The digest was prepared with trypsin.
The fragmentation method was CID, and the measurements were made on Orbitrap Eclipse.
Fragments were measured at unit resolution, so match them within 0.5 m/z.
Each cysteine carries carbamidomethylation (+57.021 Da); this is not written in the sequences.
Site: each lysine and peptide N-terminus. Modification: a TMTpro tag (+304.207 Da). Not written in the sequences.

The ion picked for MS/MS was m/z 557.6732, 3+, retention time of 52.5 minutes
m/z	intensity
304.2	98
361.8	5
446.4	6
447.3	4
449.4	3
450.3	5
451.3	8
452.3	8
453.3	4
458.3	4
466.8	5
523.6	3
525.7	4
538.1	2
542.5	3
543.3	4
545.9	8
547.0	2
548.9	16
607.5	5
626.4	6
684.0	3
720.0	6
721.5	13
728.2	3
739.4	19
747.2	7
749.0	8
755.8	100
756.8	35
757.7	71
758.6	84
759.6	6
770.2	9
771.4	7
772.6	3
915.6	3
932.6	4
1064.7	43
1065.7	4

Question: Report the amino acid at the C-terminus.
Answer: Arginine, written R.

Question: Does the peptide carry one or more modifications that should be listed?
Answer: No reportable modification.

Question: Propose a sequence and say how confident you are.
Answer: GYTIPLDKR
Reliability: confident, 99%
Other possibilities: none close

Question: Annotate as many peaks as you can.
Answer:
y2++ 304.2
y2 607.5
b3 626.4
b4-H2O 721.5
b4 739.4
b8++ 749.0
y5 932.6
b7 1064.7
b7 isotope 1065.7

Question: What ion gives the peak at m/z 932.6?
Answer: At m/z 932.6 the ion is y5, which denotes the last 5 residues (PLDKR), charge 1+.

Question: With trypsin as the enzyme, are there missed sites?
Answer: Yes: after K8 (1 in all).

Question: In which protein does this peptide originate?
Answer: SNW domain-containing protein 1 (SNW1, Q13573), residues 259 to 267.

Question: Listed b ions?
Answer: b3, b4, b7 and b8.